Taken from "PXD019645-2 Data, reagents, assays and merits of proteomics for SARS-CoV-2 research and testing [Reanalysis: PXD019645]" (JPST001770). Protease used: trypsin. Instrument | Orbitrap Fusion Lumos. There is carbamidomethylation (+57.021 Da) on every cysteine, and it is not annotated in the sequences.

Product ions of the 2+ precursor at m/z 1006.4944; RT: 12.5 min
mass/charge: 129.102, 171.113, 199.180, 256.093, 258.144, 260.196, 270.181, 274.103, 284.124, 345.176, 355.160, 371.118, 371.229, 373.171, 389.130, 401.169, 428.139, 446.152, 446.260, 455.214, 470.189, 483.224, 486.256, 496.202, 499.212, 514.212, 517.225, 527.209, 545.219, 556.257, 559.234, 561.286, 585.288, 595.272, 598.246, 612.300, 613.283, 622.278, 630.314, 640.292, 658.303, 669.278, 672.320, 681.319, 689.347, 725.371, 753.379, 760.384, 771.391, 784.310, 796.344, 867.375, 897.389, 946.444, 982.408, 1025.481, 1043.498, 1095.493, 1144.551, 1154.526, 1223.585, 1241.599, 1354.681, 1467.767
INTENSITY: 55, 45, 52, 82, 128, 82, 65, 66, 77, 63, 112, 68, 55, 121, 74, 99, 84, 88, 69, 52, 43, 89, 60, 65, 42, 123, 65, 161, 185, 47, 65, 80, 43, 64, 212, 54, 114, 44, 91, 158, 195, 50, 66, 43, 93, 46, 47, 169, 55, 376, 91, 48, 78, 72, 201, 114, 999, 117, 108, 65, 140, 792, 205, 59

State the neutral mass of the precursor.
Neutral mass = 2 × (m/z − 1.00728) = 2010.974 Da.

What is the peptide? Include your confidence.
GDDTGVLLPTPGEAQDADLK
How sure: 0.98

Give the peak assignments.
- y(2) +LK, 260.20
- y(4) +AD, 446.26
- y(5) +D, 561.29
- y(6) +Q, 689.35
- y(7) +A, 760.38
- y(9) +GE, 946.44
- y(10) +P, 1043.50
- y(11) +T, 1144.55
- y(12) +P, 1241.60
- y(13) +L, 1354.68
- y(14) +L, 1467.77
- b(4), 389.13
- b(5) +G, 446.15
- b(6) +V, 545.22
- b(7) +L, 658.30
- b(8) +L, 771.39
- y(1)-H2O, 129.10
- y(6)-NH3, 672.32
- y(10)-H2O, 1025.48
- y(12)-H2O, 1223.59
- y(12)-H2O(2+), 612.30
- b(4)-H2O, 371.12
- b(5)-H2O, 428.14
- b(6)-H2O, 527.21
- b(7)-H2O, 640.29
- b(8)-H2O, 753.38
- a(6), 517.23
- DTG-H2O internal, 256.09
- TGV internal, 258.14
- GVL internal, 270.18
- DTG internal, 274.10
- PGE internal, 284.12
- PGEA internal, 355.16
- TGVL internal, 371.23
- DTGV internal, 373.17
- PGEAQD internal, 598.25

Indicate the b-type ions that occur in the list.
b4, b5, b6, b7 and b8.

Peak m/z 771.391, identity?
m/z 771.391 is labelled b(8), which refers to the first 8 residues (GDDTGVLL), charge 1+.

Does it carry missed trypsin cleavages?
It has none.